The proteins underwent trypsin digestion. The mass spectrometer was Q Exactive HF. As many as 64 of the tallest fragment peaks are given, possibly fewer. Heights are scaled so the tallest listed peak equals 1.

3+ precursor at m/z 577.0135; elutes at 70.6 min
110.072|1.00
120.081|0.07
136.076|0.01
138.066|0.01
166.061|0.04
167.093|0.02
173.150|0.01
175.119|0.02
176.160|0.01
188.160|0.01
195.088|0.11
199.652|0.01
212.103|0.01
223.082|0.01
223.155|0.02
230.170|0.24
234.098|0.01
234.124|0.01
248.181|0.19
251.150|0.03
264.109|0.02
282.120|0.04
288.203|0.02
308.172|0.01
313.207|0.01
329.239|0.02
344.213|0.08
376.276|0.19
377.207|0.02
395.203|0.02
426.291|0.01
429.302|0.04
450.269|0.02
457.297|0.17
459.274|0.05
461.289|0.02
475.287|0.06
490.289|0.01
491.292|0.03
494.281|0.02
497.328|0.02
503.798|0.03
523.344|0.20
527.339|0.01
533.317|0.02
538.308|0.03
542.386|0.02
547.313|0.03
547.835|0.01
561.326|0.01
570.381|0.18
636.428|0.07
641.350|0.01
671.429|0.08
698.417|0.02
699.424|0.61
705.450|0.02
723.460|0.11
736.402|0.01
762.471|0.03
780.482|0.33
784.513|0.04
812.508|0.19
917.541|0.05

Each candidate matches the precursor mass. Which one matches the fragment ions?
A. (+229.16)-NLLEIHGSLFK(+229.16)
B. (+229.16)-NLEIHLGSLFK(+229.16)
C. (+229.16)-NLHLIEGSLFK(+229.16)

A, namely (+229.16)-NLLEIHGSLFK(+229.16).

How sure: 99%
Peak annotations: [(110.072, "imm H"), (120.081, "imm F"), (167.093, "int HG-CO"), (195.088, "int HG"), (223.155, "int IH-CO"), (230.170, "whole tag"), (251.150, "int IH"), (264.109, "int HGS-H2O"), (282.120, "int HGS"), (308.172, "int IHG"), (344.213, "b1"), (376.276, "y1"), (395.203, "int IHGS"), (429.302, "a2"), (450.269, "y6-H2O²⁺"), (457.297, "b2"), (459.274, "y6²⁺"), (475.287, "b6²⁺"), (503.798, "b7²⁺"), (523.344, "y2"), (538.308, "b8-H2O²⁺"), (542.386, "a3"), (547.313, "b8²⁺"), (570.381, "b3"), (636.428, "y3"), (671.429, "a4"), (699.424, "b4"), (705.450, "y4-H2O"), (723.460, "y4"), (762.471, "y5-H2O"), (780.482, "y5"), (784.513, "a5"), (812.508, "b5"), (917.541, "y6")]